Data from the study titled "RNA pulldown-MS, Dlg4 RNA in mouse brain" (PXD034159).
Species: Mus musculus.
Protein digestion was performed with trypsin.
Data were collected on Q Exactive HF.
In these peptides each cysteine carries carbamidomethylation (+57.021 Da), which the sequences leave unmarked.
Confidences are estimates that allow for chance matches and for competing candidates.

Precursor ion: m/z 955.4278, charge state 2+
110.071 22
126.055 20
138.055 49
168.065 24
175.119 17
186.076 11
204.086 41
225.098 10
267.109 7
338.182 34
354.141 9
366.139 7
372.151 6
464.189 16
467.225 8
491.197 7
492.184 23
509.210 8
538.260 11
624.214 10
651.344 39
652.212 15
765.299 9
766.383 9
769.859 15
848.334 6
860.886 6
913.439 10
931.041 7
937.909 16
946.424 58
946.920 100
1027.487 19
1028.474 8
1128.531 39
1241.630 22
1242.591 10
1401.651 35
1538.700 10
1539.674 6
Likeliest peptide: QNEHCLTNFDLAEYR
Assignment confidence: 99%
Mods: only the fixed ones; Precursor error: -0.7 ppm; Explained intensity: 70%; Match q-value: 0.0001; Protein match: Unconventional myosin-Va (Myo5a, Q99104); Location: 1583-1597; Stretches of unproven order: Q1-E3
Peak identities: 110.071 H immonium | 175.119 y1 | 225.098 b2-H2O | 267.109 EH internal | 338.182 y2 | 354.141 b3-H2O | 372.151 b3 | 467.225 y3 | 491.197 b4-H2O | 492.184 b4-NH3 | 509.210 b4 | 538.260 y4 | 651.344 y5 | 652.212 b5-NH3 | 765.299 b6-NH3 | 766.383 y6 | 769.859 y12(2+) | 913.439 y7 | 946.424 parent-H2O(2+) | 946.920 parent-NH3(2+) | 1027.487 y8 | 1128.531 y9 | 1241.630 y10 | 1401.651 y11 | 1538.700 y12